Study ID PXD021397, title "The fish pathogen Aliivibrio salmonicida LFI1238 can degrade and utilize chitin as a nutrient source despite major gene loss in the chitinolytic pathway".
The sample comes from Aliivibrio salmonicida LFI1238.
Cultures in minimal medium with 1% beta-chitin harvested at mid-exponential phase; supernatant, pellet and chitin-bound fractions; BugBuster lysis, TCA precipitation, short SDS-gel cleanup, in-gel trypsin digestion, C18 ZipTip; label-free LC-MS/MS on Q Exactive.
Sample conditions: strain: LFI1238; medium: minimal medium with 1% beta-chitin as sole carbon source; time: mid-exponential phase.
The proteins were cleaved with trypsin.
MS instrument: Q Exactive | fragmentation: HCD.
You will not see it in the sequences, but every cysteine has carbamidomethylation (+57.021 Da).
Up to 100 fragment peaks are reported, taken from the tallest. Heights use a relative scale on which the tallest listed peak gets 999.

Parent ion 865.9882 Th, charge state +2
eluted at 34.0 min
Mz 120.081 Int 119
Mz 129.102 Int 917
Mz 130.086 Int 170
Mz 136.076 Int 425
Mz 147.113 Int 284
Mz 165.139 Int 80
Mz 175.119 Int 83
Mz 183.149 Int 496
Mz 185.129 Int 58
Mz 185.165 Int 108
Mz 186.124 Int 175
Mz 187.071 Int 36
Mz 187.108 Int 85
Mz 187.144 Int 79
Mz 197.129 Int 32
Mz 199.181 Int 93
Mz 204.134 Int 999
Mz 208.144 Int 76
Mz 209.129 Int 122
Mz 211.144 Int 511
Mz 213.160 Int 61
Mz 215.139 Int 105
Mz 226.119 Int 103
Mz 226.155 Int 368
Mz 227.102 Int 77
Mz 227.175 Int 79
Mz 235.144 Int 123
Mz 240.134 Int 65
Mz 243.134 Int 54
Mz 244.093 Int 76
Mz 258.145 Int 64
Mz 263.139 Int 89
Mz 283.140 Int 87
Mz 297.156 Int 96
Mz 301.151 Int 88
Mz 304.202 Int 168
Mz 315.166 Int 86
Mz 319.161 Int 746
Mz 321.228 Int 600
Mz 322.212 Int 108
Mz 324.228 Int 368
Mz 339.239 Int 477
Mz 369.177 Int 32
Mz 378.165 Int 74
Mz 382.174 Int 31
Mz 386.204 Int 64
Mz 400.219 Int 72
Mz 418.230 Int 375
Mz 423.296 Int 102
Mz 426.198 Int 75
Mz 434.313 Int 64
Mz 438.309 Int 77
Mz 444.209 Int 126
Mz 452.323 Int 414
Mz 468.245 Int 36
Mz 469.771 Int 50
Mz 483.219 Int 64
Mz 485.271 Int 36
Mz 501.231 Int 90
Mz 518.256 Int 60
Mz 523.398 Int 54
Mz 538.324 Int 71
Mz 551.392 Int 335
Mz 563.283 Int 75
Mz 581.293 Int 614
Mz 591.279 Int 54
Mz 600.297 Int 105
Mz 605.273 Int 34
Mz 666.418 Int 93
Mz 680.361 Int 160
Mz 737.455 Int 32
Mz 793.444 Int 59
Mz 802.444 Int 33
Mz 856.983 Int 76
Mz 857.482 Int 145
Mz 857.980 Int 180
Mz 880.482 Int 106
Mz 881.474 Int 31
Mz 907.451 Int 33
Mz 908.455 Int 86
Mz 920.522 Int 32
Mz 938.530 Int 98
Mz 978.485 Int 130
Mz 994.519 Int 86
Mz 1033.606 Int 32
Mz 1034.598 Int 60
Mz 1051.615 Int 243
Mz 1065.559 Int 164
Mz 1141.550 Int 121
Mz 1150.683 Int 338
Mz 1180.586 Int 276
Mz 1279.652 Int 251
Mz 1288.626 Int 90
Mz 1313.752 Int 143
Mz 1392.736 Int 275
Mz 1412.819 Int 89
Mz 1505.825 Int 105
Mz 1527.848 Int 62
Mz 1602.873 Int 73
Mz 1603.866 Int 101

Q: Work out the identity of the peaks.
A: y1 +K (147.113), y2 +G (204.134), y3 +D (319.161), y4 +V (418.230), y5 +Y (581.293), y6 +V (680.361), y7 +L (793.444), y8 +S (880.482), y9 +N (994.519), y10 +A (1065.559), y11 +D (1180.586), y12 +V (1279.652), y13 +L (1392.736), y14 +I (1505.825), y15 +P (1602.873), b2 +KP (226.155), b3 +I (339.239), b4 +L (452.323), b5 +V (551.392), b6 +D (666.418), b7 +A (737.455), b9 +NS (938.530), b9(2+) (469.771), b10 +L (1051.615), b11 +V (1150.683), b12 +Y (1313.752), b13 +V (1412.819), b14 +D (1527.848), y1-H2O (129.102), y1-NH3 (130.086), y2-H2O (186.124), y2-NH3 (187.108), y3-H2O (301.151), y4-H2O (400.219), y5-H2O (563.283), b2-H2O (208.144), b2-NH3 (209.129), b3-H2O (321.228), b3-NH3 (322.212), b4-H2O (434.313), b9-H2O (920.522), b10-H2O (1033.606), a5 (523.398), parent-H2O(2+) (856.983), parent-NH3(2+) (857.482), internal-PI-CO (183.149), internal-LV-CO (185.165), internal-IL-CO (199.181), internal-PI (211.144), internal-LV (213.160), internal-IL (227.175), internal-VY-CO (235.144), internal-VY (263.139), internal-PIL (324.228), internal-YVD (378.165), internal-ANSL (386.204), internal-PILV (423.296), internal-PILVD (538.324), Y immonium (136.076), parent-NH3(2+) iso1 (857.980), y15 iso1 (1603.866)

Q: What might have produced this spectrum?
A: KPILVDANSLVYVDGK
Match confidence: 99%
Apparently also in the isolation window: ADKEFYAFLENQEK, charge 2, m/z 866.41; its peaks: b2 (187.071), b3 (315.166), b4 (444.209), y4 (518.256), b5 (591.279), y7 (907.451), y8 (978.485), y9 (1141.550), y10 (1288.626)